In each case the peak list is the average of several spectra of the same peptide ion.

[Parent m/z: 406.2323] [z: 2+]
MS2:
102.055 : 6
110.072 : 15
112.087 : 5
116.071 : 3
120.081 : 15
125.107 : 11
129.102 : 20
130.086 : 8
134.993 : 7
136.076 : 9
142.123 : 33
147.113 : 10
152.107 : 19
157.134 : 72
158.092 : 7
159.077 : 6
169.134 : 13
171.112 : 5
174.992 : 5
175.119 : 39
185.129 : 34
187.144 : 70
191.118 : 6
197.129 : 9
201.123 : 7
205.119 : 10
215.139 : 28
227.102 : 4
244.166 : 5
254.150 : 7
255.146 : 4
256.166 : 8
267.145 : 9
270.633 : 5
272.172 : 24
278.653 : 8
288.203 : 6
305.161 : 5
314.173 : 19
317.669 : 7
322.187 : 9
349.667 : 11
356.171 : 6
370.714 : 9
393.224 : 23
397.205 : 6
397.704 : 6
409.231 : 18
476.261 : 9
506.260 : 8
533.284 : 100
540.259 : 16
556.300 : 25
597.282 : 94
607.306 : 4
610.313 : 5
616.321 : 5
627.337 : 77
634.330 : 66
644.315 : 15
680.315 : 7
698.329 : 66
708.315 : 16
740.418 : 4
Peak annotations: 175.119 y1+, 272.172 y2+, 409.231 y3+, 556.300 y4+, 278.653 y4++, 627.337 y5+, 314.173 y5++, 740.418 y6+, 370.714 y6++, 185.129 b2+, 256.166 b3+, 158.092 y1-NH3+, 255.146 y2-NH3+, 610.313 y5-NH3+, 157.134 a2+, 356.171 internal AFH, 110.072 Imm-H, 112.087 Imm-R-NH3, 120.081 Imm-F
Assignment: ALAFHPR - confident
Modified residues: none
Formula: C38H58N12O8
Theoretical neutral mass: 810.4501 Da
Share of listed intensity explained: 33%
Protein: DNA polymerase III subunit tau (dnaX, P06710)
Position in protein: 356-362
Stretches of unproven order: none

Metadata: The biological material was derived from Escherichia coli. Fragmentation used: HCD.